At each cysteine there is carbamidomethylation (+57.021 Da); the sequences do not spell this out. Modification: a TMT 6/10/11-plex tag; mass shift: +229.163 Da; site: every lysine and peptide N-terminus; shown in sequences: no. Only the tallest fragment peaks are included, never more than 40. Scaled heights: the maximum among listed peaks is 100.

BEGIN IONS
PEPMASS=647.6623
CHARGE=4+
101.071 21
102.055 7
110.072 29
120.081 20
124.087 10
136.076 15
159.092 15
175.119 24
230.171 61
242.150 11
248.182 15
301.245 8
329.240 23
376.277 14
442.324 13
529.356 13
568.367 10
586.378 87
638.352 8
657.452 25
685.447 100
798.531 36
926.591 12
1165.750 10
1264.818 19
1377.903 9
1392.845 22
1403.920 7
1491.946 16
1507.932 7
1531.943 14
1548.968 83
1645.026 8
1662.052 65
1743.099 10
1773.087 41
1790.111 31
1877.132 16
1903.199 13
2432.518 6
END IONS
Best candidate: VISGVLQLGNIVFKKER - 0.99
Mods: only the fixed ones; Formula: C111[13C]12H210N27[15N]3O29; Theoretical neutral mass: 2586.6194 Da; Explained intensity: 82%; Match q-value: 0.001; Protein match: Myosin-9 (MYH9, P35579); Precursor neutral mass: 2586.620 Da; Stretches of unproven order: F13-E16
Explained peaks:
101.071: immonium Q
102.055: immonium E
120.081: immonium F
175.119: y1
230.171: tag ion
242.150: int. LQ
301.245: a1
329.240: b1
442.324: b2
529.356: b3
568.367: b4-H2O
586.378: b4
657.452: a5
685.447: b5
798.531: b6
926.591: b7
1165.750: y5
1264.818: y6
1377.903: y7
1491.946: y8
1531.943: y9-NH3
1548.968: y9
1645.026: y10-NH3
1662.052: y10
1773.087: y11-NH3
1790.111: y11
1903.199: y12

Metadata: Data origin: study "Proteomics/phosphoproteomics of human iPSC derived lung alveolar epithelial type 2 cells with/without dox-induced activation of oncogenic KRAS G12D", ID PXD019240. The sample was obtained from Homo sapiens. Sample conditions: strain: iPSC line with NKX2-1 GFP and SFTPC tdTomato reporters; material: iPSC-derived alveolar epithelial type 2 cells; genotype: doxycycline-inducible KRAS G12D in AAVS1; extract: whole proteome; tmt mix: doxycycline vs vehicle. The sample was digested using trypsin. The instrument in this experiment was Q Exactive HF-X. The peak lists were processed by MaxQuant, which moves fragments of known charge to their 1+ m/z.